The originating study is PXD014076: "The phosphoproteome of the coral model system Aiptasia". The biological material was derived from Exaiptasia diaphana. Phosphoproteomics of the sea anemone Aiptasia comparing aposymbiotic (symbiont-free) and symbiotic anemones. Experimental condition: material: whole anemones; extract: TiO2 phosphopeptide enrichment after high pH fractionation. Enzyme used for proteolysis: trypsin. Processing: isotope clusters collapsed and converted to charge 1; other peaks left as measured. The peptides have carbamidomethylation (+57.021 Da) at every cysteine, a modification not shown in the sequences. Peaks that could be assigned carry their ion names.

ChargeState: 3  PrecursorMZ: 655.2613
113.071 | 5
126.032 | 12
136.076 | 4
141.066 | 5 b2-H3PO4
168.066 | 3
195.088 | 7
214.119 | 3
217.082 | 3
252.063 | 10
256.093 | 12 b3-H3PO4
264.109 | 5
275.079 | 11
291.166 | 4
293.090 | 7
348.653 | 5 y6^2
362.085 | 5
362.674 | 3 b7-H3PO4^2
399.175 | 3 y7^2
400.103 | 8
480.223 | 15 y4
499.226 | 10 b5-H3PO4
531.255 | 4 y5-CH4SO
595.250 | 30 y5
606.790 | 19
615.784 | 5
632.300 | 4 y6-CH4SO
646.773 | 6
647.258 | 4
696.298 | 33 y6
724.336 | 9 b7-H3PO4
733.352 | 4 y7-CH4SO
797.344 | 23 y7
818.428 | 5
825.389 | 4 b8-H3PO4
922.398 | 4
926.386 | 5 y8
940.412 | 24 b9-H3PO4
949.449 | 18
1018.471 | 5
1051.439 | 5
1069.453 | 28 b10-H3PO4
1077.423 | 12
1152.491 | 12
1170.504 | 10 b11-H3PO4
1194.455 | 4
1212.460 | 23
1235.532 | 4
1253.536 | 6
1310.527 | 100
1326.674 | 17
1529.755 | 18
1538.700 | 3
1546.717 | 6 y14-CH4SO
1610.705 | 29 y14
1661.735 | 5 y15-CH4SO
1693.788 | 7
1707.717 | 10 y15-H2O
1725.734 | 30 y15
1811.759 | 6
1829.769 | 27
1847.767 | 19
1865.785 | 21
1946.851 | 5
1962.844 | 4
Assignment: S[Phospho]ADSRPQTDETTDGM[Oxidation]TR (very likely, 90%); alternatively SADS[Phospho]RPQTDETTDGM[Oxidation]TR (long shot, 5%)
The peaks do not settle the modification site.
Molecular formula: C71H119N24O37PS
Calculated mass: 1962.7626 Da
Error: -0.3 ppm
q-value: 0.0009
Protein: Anoctamin (A0A913YJK1)
Protein's organism: Exaiptasia diaphana